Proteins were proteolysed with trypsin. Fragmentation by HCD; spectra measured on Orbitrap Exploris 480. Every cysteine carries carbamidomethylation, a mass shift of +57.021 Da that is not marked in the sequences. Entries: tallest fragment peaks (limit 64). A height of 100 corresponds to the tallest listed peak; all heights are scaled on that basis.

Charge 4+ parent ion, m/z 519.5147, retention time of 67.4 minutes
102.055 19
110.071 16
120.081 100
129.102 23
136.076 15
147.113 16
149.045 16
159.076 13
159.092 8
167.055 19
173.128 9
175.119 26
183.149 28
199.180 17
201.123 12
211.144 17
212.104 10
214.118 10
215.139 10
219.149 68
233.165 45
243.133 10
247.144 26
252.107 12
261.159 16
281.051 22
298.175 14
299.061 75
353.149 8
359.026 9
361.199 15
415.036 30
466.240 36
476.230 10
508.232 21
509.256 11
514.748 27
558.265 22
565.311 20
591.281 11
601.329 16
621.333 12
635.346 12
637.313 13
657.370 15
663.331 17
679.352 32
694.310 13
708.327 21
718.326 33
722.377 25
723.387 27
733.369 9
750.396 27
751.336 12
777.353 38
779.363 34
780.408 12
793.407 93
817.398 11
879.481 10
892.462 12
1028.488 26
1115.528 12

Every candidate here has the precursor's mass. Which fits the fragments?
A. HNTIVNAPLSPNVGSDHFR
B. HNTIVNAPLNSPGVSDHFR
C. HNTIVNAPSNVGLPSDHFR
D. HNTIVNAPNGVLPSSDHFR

A, namely HNTIVNAPLSPNVGSDHFR.

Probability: 0.99
Annotation: 175.119 is y1, 718.326 is y6, 817.398 is y7, 1028.488 is y9, 514.748 is y9 2+, 1115.528 is y10, 558.265 is y10 2+, 663.331 is y12 2+, 252.107 is b2, 466.240 is b4, 565.311 is b5, 679.352 is b6, 750.396 is b7, 733.369 is b7-NH3, 298.175 is int PLS, 110.071 is immonium H, 120.081 is immonium F